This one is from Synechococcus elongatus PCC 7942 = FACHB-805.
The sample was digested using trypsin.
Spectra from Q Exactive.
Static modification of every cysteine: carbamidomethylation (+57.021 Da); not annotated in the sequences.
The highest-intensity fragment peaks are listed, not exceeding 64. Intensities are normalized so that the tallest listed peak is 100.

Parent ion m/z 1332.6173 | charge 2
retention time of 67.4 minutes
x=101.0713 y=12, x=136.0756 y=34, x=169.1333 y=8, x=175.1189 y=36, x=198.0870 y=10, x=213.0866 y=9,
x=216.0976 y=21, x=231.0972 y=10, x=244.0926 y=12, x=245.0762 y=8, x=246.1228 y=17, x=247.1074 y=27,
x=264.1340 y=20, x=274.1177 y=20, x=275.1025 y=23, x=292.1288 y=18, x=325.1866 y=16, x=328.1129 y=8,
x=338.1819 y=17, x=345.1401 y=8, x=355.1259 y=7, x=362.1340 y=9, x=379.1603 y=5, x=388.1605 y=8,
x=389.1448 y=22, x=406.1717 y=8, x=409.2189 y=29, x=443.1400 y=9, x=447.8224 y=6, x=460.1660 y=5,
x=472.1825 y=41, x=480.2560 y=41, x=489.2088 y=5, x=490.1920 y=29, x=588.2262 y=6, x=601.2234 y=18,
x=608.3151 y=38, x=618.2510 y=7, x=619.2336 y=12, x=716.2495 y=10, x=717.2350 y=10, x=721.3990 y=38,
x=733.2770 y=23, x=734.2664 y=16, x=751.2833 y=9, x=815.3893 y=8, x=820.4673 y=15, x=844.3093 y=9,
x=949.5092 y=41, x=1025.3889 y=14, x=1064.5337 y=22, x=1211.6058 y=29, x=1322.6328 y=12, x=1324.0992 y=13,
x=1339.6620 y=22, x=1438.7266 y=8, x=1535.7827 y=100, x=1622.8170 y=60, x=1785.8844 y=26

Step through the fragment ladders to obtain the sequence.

The precursor at m/z 1332.6173, charge 2+, has a neutral mass of 2663.220 Da.

Reading the y ions from the C-terminus, with water plus a proton (19.018) as the start:
y1 175.1189: +156.1011 = R
y2 338.1819: +163.0630 = Y
y3 409.2189: +71.0370 = A
y4 480.2560: +71.0371 = A
y5 608.3151: +128.0591 = Q
y6 721.3990: +113.0839 = L/I
y7 820.4673: +99.0683 = V
y8 949.5092: +129.0419 = E
y9 1064.5337: +115.0245 = D
y10 1211.6058: +147.0721 = F
y11 1339.6620: +128.0562 = Q
y12 1438.7266: +99.0646 = V
y13 1535.7827: +97.0561 = P
y14 1622.8170: +87.0343 = S
y15 1785.8844: +163.0674 = Y
MH+ - last y ion: 878.34 = a stretch that the mass alone does not identify

b series | from N-terminus | start H+ (1.007):
b2 292.1288: +291.1215 = maybe Q + Y; order not shown
b3 406.1717: +114.0429 = N
b(n) 751.2833: +345.1116 = a stretch that the mass alone does not identify

From b 751.2833, y 1785.8844 and the neutral mass: 128.07 = Q

So far the sequence reads <291.1215>N<345.1116>QYSPVQFDEVLQAAYR, with masses in place of the unread parts. L is written for L/I.

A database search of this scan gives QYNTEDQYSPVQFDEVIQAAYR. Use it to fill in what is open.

The gap of 291.1215 is QY, calculated 291.122.
The gap of 345.1116 is TED, calculated 345.117.
The peptide's calculated mass is 2663.214 Da.

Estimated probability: 0.99
Fragment ions:
175.1189: y1 +R
338.1819: y2 +Y
409.2189: y3 +A
480.2560: y4 +A
608.3151: y5 +Q
721.3990: y6 +I
820.4673: y7 +V
949.5092: y8 +E
1064.5337: y9 +D
1211.6058: y10 +F
1339.6620: y11 +Q
1438.7266: y12 +V
1535.7827: y13 +P
1622.8170: y14 +S
1785.8844: y15 +Y
292.1288: b2 +QY
406.1717: b3 +N
751.2833: b6 +TED
1322.6328: y11-17
274.1177: b2-18
275.1025: b2-17
388.1605: b3-18
389.1448: b3-17
489.2088: b4-18
490.1920: b4-17
618.2510: b5-18
619.2336: b5-17
733.2770: b6-18
734.2664: b6-17
1025.3889: b8-17
101.0713: a1
264.1340: a2
1324.0992: prec-17(2+)
198.0870: NT-18 internal
213.0866: TE-18 internal
216.0976: NT internal
231.0972: TE internal
244.0926: DQ internal
245.0762: ED internal
325.1866: PVQ internal
345.1401: NTE internal
379.1603: YNT internal
460.1660: NTED internal
136.0756: immonium Y